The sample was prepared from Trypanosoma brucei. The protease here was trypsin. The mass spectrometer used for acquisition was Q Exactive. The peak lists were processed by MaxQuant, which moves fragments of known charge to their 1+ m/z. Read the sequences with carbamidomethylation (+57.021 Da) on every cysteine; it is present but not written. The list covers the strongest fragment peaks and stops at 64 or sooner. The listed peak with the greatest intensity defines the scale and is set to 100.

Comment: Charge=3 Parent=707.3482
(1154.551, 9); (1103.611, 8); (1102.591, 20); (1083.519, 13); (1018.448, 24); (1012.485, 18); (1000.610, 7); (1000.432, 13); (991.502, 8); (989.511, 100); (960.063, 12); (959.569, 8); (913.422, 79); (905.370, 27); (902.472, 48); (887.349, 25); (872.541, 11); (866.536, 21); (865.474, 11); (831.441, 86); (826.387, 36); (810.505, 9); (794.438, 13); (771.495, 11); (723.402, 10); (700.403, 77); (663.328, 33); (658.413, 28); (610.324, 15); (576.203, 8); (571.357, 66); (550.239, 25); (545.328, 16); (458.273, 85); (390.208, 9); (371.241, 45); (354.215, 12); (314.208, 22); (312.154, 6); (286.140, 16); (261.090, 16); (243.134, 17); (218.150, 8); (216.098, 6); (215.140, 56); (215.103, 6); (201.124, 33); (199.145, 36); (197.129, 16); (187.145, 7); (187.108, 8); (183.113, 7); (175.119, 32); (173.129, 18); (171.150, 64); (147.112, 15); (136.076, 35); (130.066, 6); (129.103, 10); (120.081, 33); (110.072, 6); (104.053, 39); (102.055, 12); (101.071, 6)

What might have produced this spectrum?
1. MNDSQLDTLISAMELSPVR | 0.99

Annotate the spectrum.
immonium Q 101.071, immonium E 102.055, immonium M 104.053, internal IS-28 173.129, y1 175.119, internal IS-18 183.113, internal TL-28 187.145, internal PV 197.129, internal IS 201.124, internal TL 215.140, internal SQ 216.098, internal EL 243.134, internal ME 261.090, internal LIS 314.208, y3-17 354.215, y3 371.241, y4 458.273, y5 571.357, b5 576.203, y6 700.403, y7 831.441, b8-18 887.349, y8 902.472, b8 905.370, y9 989.511, b9 1018.448, y10 1102.591

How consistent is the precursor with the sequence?
The calculated m/z comes out at 707.3503, for an error of -2.9 ppm.

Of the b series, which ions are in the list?
b5, b8 and b9.

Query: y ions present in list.
y1, y3, y4, y5, y6, y7, y8, y9 and y10.

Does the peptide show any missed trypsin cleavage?
Missed sites: 0.